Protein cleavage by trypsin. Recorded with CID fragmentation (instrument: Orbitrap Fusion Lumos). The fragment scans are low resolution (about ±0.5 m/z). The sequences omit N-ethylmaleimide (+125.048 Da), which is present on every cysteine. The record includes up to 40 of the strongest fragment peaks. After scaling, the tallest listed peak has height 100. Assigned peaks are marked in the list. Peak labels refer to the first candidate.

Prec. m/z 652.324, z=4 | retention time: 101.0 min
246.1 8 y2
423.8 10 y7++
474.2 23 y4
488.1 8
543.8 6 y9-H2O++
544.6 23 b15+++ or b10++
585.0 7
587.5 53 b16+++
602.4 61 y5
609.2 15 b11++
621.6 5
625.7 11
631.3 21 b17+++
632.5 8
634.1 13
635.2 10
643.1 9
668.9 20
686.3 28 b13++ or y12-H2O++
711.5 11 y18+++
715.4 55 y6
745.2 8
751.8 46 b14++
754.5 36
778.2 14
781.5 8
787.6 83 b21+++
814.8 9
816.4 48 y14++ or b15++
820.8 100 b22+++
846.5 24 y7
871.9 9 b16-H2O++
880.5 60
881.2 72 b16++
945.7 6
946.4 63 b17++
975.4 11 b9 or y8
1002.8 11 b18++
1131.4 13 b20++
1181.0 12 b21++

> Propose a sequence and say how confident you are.
MTNAGHLHIIEPGMEEMLQEVVK
Posterior probability: 99%